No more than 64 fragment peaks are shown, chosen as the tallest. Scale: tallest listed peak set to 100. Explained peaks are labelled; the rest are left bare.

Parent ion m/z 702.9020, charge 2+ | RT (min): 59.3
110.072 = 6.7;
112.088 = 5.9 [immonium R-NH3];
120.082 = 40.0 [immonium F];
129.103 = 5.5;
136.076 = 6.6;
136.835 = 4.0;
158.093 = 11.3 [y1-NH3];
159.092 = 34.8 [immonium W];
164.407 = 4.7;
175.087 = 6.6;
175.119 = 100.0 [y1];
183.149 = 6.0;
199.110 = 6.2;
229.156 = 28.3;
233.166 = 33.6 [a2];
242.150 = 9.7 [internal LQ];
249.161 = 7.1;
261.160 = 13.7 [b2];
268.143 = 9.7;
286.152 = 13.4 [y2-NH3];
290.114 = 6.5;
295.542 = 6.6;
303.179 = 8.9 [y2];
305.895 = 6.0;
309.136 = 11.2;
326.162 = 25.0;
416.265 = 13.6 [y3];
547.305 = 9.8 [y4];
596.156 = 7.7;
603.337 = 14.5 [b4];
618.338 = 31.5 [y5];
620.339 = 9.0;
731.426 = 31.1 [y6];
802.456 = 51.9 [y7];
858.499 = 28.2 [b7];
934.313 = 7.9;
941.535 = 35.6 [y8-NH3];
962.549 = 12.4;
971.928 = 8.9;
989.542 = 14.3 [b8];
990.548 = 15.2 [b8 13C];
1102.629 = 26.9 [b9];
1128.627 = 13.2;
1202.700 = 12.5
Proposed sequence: LFWRALAMLQR (firm)
Modifications: none
Precursor mass error: +2.5 ppm
Intensity explained: 71%
Species: Homo sapiens
Measured neutral mass: 1403.789 Da
Order not fixed by the main ion series: L1-F2, W3-R4

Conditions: Biological source: Homo sapiens. Digestion enzyme: trypsin. For these spectra the fragmentation method was HCD.